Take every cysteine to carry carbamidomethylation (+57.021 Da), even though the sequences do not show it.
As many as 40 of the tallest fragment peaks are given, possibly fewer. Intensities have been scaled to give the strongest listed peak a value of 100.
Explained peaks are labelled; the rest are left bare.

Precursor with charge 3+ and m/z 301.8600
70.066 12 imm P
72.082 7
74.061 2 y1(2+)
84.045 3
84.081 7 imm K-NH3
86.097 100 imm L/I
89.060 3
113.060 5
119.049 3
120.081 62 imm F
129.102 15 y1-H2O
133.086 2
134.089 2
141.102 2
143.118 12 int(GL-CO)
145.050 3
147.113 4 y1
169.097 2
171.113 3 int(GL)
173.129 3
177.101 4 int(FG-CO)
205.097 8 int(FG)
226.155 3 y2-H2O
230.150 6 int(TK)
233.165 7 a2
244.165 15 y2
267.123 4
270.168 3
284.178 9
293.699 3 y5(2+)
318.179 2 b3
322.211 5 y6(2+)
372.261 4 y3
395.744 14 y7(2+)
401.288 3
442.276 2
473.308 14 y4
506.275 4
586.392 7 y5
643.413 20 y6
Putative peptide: LFGLTKPK (very strong, 99%)
Mods: none | Formula: C44H74N10O10 | Theoretical neutral mass: 902.5589 Da | Precursor mass error: -0.8 ppm | Explained intensity: 85% | Bond coverage: 7 of 7 | Protein: A-kinase anchor protein 13 (AKAP13, Q12802) | Location: 2773-2780 | Taxon: Homo sapiens | Residues the ladder does not order: none

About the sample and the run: Source species: Homo sapiens. Conditions of this sample: material: glioblastoma cell line cells. The data were collected using HCD fragmentation.